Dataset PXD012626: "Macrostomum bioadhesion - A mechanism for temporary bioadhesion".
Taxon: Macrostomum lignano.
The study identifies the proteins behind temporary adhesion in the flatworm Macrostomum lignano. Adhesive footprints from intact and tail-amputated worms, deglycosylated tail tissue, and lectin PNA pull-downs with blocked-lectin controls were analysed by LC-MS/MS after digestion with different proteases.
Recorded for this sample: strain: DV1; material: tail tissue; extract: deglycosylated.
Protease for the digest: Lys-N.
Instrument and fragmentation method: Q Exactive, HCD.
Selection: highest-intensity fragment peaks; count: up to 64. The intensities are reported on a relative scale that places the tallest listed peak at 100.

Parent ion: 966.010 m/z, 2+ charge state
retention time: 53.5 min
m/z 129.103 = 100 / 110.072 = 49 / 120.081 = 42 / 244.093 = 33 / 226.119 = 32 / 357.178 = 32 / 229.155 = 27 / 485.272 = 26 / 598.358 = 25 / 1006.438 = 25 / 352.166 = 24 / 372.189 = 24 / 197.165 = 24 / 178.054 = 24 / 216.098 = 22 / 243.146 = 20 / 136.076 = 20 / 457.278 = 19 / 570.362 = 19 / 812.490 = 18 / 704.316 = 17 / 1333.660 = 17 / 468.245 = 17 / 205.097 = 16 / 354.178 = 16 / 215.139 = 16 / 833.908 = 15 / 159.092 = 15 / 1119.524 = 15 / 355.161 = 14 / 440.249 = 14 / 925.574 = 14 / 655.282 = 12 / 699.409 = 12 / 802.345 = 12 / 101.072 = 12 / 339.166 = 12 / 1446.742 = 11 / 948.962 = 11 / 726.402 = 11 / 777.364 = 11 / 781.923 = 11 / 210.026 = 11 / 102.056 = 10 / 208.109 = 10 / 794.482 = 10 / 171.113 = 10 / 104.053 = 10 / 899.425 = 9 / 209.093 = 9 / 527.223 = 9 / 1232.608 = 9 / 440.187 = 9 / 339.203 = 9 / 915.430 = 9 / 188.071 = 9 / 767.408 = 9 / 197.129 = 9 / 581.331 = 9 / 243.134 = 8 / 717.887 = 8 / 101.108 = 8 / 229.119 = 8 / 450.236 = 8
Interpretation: KNEILTLISTNHSQFW - 99%
Monoisotopic mass: 1929.9949 Da; Backbone bonds with an ion: 11 of 15; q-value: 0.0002; Neutral mass: 1930.005 Da; Order not shown by the fragments: K1-N2, S9-N11, H12-S13
Annotated peaks: y1 at 205.097 | y2 at 352.166 | y5 at 704.316 | y8 at 1006.438 | y9 at 1119.524 | y10 at 1232.608 | y11 at 1333.660 | y12 at 1446.742 | b2 at 243.146 | b3 at 372.189 | b4 at 485.272 | b5 at 598.358 | b6 at 699.409 | b7 at 812.490 | b8 at 925.574 | b13^2 at 726.402 | b2-17 at 226.119 | b3-18 at 354.178 | b3-17 at 355.161 | b4-17 at 468.245 | b5-17 at 581.331 | b7-18 at 794.482 | b13-17^2 at 717.887 | a1 at 101.108 | a4 at 457.278 | a5 at 570.362 | internal LT-18 at 197.129 | internal LT at 215.139 | internal TN at 216.098 | internal EI at 243.134 | internal NE at 244.093 | internal NEI-18 at 339.166 | internal NEI at 357.178 | internal STNH at 440.187 | immonium Q at 101.072 | immonium E at 102.056 | immonium H at 110.072 | immonium F at 120.081 | immonium W at 159.092